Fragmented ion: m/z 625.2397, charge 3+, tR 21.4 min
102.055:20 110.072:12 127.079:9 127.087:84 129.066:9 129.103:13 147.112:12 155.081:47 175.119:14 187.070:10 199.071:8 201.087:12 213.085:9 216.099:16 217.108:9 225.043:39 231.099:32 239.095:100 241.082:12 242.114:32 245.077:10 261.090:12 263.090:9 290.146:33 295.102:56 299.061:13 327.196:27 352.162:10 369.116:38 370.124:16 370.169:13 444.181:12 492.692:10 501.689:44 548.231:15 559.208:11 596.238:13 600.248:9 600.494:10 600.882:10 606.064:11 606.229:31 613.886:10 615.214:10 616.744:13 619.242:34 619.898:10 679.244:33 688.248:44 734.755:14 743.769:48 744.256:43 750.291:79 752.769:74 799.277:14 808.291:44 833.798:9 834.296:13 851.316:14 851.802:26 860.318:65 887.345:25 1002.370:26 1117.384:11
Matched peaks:
y1 175.119
y2 290.146
y4 548.231
y6 750.291
y7 887.345
y7^2+ 444.181
y8 1002.370
y8^2+ 501.689
y9 1117.384
y9^2+ 559.208
y11^2+ 688.248
y12^2+ 752.769
y14^2+ 860.318
b2 155.081
b3 242.114
b4 370.169
b11^2+ 606.229
y8-H2O^2+ 492.692
y10-NH3^2+ 615.214
y11-H2O^2+ 679.244
y12-H2O^2+ 743.769
y12-NH3^2+ 744.256
y13-NH3^2+ 808.291
y14-H2O^2+ 851.316
y14-NH3^2+ 851.802
b4-H2O 352.162
a2 127.087
precursor-H2O^3+ 619.242
internal SQ 216.099
internal ED 245.077
immonium E 102.055
immonium H 110.072
Matches:
1) GPSQEEEDN[+0.9840]HSDEEDR	confident
PTMs: deamidation on N9
Chemical formula: C71H104N22O38
Explained intensity: 63%
Bond coverage: 12 of 15
Source protein: Zinc finger CCCH domain-containing protein 18 (ZC3H18, Q86VM9)
Neutral mass: 1872.697 Da

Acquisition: Source organism: Homo sapiens. Recorded for this sample: material: prostate tissue, FFPE radical prostatectomy; extract: whole cell protein extract, FASP digest; method: super-SILAC spike-in, SAX fractionation, Q Exactive. Proteins were subjected to digestion with trypsin. Tandem mass spectra were obtained by HCD.